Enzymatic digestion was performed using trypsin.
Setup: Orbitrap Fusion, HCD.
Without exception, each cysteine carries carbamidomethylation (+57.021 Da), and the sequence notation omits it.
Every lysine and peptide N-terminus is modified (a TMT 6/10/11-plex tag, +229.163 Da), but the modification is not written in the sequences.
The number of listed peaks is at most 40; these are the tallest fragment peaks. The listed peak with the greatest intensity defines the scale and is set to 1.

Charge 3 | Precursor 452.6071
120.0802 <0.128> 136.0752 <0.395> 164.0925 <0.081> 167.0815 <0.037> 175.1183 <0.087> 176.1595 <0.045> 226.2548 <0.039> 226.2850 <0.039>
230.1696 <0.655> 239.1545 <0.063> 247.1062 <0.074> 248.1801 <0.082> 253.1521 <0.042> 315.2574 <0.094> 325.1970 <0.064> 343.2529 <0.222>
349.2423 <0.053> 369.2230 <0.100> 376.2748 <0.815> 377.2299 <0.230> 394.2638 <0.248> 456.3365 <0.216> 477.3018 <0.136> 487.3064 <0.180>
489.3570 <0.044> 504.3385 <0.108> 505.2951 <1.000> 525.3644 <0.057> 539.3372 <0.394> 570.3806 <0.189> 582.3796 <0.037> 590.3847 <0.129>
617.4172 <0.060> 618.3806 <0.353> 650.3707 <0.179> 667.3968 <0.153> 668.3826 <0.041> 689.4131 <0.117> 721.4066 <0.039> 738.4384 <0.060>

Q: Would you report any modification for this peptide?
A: Nope.

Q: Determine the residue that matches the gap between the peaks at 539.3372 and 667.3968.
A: Peak-to-peak difference 128.0596; matches glutamine (Q), residue mass 128.0586.

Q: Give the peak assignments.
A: y1 (376.2748) | y2 (539.3372) | y3 (667.3968) | y4 (738.4384) | b2 (505.2951) | b3 (618.3806) | b4 (689.4131) | y3-NH3 (650.3707) | y4-NH3 (721.4066) | a1 (349.2423) | a2 (477.3018) | a3 (590.3847) | imm F (120.0802) | imm Y (136.0752) | tag ion (230.1696)

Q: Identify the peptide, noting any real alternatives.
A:
1. FQIAQYK (prob. 0.99)

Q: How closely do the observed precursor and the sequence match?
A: Calculation gives m/z 452.6078, hence an error of -1.5 ppm.

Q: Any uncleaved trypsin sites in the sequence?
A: None.

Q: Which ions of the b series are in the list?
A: b2, b3 and b4.

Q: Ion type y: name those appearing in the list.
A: y1, y2, y3 and y4.